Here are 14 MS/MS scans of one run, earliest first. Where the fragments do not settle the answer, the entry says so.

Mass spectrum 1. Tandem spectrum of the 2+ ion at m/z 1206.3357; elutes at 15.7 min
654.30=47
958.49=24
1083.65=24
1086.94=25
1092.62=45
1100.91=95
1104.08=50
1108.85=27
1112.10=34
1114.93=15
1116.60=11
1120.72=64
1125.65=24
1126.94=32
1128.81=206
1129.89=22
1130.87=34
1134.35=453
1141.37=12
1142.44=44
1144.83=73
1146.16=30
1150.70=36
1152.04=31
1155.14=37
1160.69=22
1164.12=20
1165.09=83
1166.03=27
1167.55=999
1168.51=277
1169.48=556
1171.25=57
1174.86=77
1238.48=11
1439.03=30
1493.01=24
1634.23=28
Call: no peptide assigned

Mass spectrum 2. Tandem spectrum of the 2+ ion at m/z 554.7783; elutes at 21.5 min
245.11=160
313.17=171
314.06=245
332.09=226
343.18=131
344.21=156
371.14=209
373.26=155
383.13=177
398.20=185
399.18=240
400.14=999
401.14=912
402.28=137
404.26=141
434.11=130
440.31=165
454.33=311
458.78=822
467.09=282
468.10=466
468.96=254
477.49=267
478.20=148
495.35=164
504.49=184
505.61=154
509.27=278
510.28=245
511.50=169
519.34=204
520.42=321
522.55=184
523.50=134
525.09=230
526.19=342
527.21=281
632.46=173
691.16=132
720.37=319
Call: unknown

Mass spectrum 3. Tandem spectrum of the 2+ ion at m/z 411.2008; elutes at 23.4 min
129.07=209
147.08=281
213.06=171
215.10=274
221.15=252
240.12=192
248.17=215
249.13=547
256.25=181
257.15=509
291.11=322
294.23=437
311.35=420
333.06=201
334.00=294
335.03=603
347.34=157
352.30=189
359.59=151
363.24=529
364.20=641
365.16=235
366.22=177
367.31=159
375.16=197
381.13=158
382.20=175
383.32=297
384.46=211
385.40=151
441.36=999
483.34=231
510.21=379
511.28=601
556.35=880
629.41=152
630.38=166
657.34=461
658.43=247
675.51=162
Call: unassigned

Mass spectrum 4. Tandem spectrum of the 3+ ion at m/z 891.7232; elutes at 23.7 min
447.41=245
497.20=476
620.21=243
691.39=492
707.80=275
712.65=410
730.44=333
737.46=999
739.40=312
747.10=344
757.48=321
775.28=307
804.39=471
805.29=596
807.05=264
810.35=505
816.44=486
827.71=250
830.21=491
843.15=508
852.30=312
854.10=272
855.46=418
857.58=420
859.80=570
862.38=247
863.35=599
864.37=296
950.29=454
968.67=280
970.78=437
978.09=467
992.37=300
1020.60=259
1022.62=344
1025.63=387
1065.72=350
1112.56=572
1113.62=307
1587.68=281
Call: no peptide assigned

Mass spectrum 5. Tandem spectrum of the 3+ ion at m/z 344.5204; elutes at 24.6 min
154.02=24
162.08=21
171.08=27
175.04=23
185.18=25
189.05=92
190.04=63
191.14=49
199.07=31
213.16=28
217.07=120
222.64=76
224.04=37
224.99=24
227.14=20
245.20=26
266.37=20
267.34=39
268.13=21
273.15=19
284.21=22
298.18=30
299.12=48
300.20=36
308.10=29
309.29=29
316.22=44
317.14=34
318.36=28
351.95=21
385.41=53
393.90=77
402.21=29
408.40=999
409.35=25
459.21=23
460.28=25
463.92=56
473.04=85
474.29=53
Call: SELAKAQER, moderate
Fragment assignments: {"y1": 175.04, "y7^2+": 408.40, "y8^2+": 473.04, "b2": 217.07, "a2": 189.05}

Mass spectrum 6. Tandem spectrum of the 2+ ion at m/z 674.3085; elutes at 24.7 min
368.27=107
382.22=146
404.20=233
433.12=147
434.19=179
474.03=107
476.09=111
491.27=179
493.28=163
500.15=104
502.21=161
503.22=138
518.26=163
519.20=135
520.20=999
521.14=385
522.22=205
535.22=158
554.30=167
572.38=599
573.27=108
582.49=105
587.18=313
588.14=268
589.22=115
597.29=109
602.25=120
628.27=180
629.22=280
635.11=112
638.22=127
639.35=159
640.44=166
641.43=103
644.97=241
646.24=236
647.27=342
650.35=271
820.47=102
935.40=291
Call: AGANVDAVDGSSER, moderate
Fragment assignments: {"y5": 535.22, "y6": 650.35, "y8": 820.47, "y9": 935.40, "a6": 500.15}

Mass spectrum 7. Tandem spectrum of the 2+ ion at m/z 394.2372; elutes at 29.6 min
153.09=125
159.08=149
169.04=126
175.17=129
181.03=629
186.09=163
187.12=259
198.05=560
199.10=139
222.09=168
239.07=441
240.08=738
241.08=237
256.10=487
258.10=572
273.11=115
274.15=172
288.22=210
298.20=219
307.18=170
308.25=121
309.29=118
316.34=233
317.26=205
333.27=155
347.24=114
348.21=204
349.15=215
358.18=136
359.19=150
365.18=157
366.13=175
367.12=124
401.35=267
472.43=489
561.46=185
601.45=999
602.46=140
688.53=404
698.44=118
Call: VSEAILR, strong
Monoisotopic mass: 786.4600 Da
Bond coverage: 5 of 6
Organism: Trypanosoma cruzi
Fragment assignments: {"y1": 175.17, "y3": 401.35, "y4": 472.43, "y5": 601.45, "y6": 688.53, "b2": 187.12, "b3": 316.34, "b2-18": 169.04, "b3-18": 298.20, "a2": 159.08, "y2 or a3": 288.22, "y5 isotope": 602.46}

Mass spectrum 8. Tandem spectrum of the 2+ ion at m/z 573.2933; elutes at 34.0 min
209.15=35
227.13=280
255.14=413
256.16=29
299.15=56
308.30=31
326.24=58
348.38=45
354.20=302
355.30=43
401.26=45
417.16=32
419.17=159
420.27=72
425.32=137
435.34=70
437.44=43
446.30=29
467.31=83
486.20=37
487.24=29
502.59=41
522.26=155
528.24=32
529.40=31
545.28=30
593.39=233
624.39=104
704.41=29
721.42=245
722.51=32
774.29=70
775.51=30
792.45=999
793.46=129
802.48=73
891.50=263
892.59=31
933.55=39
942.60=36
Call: unassigned

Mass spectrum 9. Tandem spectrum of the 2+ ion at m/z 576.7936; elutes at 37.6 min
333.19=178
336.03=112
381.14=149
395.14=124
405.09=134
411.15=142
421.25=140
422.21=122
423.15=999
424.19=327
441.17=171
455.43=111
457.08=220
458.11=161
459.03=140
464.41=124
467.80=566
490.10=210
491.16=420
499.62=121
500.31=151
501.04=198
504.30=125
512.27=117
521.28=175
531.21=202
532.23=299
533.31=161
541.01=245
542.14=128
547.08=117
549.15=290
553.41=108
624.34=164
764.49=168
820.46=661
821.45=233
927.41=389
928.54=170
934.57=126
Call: AFNPVASYQR, moderate
Fragment assignments: {"y4": 553.41, "y5": 624.34, "y7": 820.46, "y8": 934.57, "y8^2+": 467.80, "b3": 333.19, "b5-17": 512.27, "y7 isotope": 821.45}

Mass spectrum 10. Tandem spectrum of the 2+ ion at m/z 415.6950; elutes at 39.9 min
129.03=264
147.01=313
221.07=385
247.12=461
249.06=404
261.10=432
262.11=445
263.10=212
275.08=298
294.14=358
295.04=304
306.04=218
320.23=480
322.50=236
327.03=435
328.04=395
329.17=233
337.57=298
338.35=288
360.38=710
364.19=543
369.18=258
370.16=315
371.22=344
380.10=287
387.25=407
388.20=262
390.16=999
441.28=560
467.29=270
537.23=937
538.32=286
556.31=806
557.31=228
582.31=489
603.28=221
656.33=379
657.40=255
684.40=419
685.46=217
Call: no reliable match

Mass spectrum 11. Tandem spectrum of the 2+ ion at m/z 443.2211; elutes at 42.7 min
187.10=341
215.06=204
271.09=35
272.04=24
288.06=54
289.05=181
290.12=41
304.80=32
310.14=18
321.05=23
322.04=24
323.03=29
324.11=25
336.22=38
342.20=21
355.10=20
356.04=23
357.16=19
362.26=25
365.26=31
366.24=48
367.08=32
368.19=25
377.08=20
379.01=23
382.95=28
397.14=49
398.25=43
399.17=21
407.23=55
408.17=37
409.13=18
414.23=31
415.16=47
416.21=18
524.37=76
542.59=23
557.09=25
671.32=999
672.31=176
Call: no reliable match

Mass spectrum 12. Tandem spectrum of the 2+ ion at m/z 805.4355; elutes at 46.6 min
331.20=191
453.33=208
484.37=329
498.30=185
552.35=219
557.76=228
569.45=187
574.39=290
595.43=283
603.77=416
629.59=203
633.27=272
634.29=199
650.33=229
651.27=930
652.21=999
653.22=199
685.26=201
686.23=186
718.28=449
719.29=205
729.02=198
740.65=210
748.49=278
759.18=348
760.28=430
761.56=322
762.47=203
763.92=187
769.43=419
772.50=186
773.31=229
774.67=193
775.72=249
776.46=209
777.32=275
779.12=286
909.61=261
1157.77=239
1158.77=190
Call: unidentified

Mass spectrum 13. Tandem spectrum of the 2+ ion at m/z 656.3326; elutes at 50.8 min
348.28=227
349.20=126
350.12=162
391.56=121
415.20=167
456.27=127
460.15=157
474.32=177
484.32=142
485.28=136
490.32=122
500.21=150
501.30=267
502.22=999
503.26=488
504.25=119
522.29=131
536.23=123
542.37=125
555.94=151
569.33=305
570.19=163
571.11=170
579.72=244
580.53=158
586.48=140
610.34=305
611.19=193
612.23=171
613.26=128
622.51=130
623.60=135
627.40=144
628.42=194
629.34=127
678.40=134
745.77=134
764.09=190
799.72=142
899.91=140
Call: not identified

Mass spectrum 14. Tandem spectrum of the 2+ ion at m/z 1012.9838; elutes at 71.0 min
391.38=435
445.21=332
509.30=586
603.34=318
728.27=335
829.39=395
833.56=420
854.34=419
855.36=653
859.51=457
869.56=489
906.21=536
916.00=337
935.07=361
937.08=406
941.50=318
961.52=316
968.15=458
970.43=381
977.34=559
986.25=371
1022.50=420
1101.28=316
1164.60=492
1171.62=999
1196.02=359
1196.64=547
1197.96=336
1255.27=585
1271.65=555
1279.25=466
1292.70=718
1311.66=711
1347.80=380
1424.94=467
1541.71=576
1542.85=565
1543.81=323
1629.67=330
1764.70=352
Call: none found

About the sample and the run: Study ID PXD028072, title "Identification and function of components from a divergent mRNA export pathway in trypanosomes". The origin of the sample is Trypanosoma cruzi Dm28c. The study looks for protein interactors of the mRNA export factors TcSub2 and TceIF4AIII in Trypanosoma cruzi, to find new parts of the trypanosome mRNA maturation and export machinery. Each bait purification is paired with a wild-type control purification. Sample details: strain: Dm28c; treatment: pull-down bait TceIF4AIII. The protease here was trypsin. Instrument used: LTQ Orbitrap XL ETD. MS2 resolution: low (0.5 m/z tolerance).